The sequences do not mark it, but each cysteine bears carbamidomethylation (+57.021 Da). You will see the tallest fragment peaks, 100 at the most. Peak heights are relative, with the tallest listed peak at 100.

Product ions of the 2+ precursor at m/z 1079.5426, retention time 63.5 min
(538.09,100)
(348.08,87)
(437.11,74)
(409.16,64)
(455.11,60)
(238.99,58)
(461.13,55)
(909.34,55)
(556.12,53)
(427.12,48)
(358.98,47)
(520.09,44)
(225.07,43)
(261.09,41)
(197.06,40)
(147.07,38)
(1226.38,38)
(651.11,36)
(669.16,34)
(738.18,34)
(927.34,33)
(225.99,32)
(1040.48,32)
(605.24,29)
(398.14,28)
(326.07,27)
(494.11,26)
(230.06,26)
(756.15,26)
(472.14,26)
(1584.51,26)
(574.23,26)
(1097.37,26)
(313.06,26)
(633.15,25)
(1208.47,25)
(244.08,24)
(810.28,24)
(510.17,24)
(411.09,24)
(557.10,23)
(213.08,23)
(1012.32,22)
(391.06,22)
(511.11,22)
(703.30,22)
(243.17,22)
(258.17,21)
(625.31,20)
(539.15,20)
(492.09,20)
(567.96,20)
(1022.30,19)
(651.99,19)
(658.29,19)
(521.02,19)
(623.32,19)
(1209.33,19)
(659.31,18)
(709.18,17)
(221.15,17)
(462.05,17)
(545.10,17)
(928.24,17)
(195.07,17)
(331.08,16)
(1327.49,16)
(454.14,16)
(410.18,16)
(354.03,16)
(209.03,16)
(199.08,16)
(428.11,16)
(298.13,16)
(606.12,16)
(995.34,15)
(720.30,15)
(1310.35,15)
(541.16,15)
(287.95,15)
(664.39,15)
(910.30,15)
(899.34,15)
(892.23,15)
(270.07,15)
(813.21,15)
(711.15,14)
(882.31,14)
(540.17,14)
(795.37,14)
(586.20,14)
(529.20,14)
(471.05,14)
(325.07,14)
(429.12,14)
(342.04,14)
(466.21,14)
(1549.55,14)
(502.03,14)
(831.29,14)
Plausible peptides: {"ETSHTLSGNLGETQEIISNK": 0.99}
Molecular formula: C89H148N26O36 | Calculated mass: 2157.0550 Da | Precursor error: +7.3 ppm | Cleavages seen: 16 of 19 | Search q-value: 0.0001 | Protein: Uncharacterized protein ORF94 (ORF94, F1D1B6) | Location: 20-39 | Residues whose order the peaks leave open: E1-H4
Annotation: 147.07 -> y1 +K | 261.09 -> y2 +N | 348.08 -> y3 +S | 461.13 -> y4 +I | 574.23 -> y5 +I | 703.30 -> y6 +E | 831.29 -> y7 +Q | 455.11 -> b4 | 556.12 -> b5 +T | 669.16 -> b6 +L | 756.15 -> b7 +S | 813.21 -> b8 +G | 927.34 -> b9 +N | 1040.48 -> b10 +L | 1097.37 -> b11 +G | 1226.38 -> b12 +E | 1327.49 -> b13 +T | 1584.51 -> b15 +QE | 244.08 -> y2-NH3 | 331.08 -> y3-NH3 | 213.08 -> b2-H2O | 437.11 -> b4-H2O | 538.09 -> b5-H2O | 738.18 -> b7-H2O | 795.37 -> b8-H2O | 909.34 -> b9-H2O | 1208.47 -> b12-H2O | 427.12 -> a4 | 899.34 -> a9 | 664.39 -> b13^2+ or y12-H2O^2+ | 462.05 -> y4 isotope | 539.15 -> b5-H2O isotope | 557.10 -> b5 isotope | 928.24 -> b9 isotope | 1209.33 -> b12-H2O isotope

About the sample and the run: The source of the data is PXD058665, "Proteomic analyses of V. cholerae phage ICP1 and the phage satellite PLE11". Species in the dataset: Vibrio cholerae O1 biovar El Tor str. N16961 and Vibrio phage ICP1_2006_E. Recorded for this sample: strain: ICP1_2006_Dha_E deltaCRISPR deltacas2-3; material: purified ICP1 virions; genotype: PLE-negative host; treatment: infection with ICP1_2006_Dha_E deltaCRISPR deltacas2-3 at MOI 2.5. The peptides result from digestion with trypsin. Spectra were acquired by HCD fragmentation; the instrument was Orbitrap Fusion Lumos. Fragment m/z values are accurate only to about 0.5.